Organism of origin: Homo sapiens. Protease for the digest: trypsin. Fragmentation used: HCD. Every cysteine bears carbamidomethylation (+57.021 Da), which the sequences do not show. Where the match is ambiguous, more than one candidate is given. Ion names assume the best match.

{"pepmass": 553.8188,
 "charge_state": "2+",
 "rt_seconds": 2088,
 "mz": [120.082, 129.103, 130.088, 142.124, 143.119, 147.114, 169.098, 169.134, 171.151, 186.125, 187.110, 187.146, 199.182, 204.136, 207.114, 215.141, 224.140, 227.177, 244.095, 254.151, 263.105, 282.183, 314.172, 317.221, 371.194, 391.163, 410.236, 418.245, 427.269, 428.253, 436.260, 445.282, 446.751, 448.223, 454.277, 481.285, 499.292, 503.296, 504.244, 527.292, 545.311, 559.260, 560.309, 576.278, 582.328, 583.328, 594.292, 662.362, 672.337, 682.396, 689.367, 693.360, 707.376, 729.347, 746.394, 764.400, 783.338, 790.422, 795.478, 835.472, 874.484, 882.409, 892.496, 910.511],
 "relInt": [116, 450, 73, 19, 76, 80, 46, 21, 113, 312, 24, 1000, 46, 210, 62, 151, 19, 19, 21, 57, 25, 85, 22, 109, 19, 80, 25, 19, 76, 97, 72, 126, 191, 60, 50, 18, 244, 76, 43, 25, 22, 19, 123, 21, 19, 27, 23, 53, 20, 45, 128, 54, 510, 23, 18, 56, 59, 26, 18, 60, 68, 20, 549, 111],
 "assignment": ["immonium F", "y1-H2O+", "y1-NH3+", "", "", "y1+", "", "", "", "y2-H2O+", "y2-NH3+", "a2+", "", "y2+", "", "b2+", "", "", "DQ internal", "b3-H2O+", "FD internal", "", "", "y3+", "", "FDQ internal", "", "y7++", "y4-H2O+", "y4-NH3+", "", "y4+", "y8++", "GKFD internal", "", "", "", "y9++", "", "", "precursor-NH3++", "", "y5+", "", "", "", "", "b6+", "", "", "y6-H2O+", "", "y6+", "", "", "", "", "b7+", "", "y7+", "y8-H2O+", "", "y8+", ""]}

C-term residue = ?
Residue: lysine (K).

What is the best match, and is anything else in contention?
TLGKFDQLGK, probability 0.99

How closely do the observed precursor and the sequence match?
Referenced to the computed m/z of 553.8139, the error is +8.9 ppm.